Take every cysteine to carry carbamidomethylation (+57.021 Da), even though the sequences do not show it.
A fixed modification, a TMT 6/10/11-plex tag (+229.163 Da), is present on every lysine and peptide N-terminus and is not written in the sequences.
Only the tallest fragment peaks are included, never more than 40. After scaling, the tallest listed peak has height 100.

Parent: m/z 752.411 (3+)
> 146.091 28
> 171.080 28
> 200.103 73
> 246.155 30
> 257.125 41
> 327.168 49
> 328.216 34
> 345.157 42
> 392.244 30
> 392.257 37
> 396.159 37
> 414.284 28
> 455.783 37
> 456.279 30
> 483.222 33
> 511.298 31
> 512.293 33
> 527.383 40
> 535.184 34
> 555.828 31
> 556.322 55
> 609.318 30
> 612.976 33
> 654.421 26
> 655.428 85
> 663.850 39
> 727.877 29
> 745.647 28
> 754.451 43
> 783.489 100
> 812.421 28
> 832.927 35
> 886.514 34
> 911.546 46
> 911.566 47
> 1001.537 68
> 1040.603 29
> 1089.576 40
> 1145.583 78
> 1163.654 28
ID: ALLQQQQAGSDLGTLQGAAR (90%)
Calculated mass: 2254.2232 Da
Matched intensity: 42%
Bond coverage: 9 of 19
Observed mass: 2254.211 Da
Interpreted peaks: 200.103 is internal GAA; 246.155 is y2; 257.125 is internal QAG; 414.284 is b2; 527.383 is b3; 655.428 is b4; 663.850 is y14-18^2; 727.877 is y15-18^2; 783.489 is b5; 886.514 is y9; 911.546 is b6; 1001.537 is y10; 1145.583 is y12

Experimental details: Sample details: organism: Haematococcus pluvialis; material: extracellular vesicles from culture medium; treatment: high light (350 µmol/m2/s) and sodium acetate (45 mM) stress; extract: exosome protein extraction kit, tryptic peptides; method: TMT labelling, HPLC fractionation, LC-MS/MS. The digestion used trypsin.